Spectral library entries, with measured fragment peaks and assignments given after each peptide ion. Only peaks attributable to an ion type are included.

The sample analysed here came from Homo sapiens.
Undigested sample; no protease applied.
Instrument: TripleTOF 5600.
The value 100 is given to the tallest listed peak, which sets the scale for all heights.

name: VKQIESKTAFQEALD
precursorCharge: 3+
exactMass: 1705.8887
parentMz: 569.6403
peak_mz: [116.04, 134.05, 228.17, 247.13, 276.14, 356.23, 398.24, 469.31, 598.35, 685.40, 731.37, 1132.65, 1260.66, 1389.74, 1442.77, 1460.76, 1573.85, 1706.90]
height: [10, 45, 27, 46, 10, 25, 8, 12, 18, 13, 9, 10, 27, 74, 16, 100, 67, 13]
label: ["y1-H2O", "y1", "b2", "y2", "internal FQ", "b3", "b7-H2O++", "b4", "b5", "b6", "y13-H2O++", "b10", "b11", "b12", "b13-H2O", "b13", "b14", "precursor"]
Estimated probability: 99%

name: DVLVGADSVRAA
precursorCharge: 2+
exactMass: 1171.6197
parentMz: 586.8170
peak_mz: [185.17, 187.11, 213.16, 215.11, 317.20, 328.19, 416.27, 427.26, 503.29, 577.81, 618.32, 689.36, 728.38, 746.38, 845.46, 958.54, 1012.54]
height: [4, 21, 3, 27, 2, 25, 2, 7, 14, 2, 9, 7, 2, 100, 37, 12, 2]
label: ["internal VL-CO", "a2", "internal VL", "b2", "y3", "b3", "y4", "b4", "y5", "precursor-H2O++", "y6", "y7", "y8-H2O", "y8", "y9", "y10", "b10"]
Estimated probability: 99%